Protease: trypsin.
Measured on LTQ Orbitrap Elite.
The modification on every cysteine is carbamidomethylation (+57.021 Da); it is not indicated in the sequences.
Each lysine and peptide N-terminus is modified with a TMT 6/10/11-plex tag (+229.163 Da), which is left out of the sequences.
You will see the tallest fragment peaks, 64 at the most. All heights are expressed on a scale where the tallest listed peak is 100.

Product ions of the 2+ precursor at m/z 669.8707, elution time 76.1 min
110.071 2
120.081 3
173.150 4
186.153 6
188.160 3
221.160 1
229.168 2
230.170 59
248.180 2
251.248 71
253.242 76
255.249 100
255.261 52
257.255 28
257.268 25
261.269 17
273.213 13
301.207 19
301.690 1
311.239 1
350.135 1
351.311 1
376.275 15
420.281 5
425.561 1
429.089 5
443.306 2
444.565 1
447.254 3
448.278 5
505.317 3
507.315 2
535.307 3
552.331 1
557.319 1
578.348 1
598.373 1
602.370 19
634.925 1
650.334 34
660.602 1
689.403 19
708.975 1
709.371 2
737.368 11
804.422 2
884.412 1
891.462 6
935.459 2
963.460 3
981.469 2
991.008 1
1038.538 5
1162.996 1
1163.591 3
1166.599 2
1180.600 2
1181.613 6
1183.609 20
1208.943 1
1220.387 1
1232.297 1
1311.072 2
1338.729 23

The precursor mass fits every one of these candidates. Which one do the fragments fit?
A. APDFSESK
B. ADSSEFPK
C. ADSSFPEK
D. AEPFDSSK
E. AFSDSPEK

E, namely AFSDSPEK. Looking at matched b and y ions, we get 4 for A, 4 for B, 7 for C, 4 for D and 13 for E.

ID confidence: 0.99
Marked peaks: tag ion = 230.17, b4 = 650.33, precursor = 1338.73, y4 = 689.40, y3 = 602.37, b1 = 301.21, y1 = 376.28, a1 = 273.21, b5 = 737.37, y6 = 891.46, b2 = 448.28, a2 = 420.28, y7 = 1038.54, y2 = 505.32, immonium F = 120.08, b3 = 535.31, b7 = 963.46, a5 = 709.37, y5 = 804.42, a3 = 507.32, int FSD = 350.14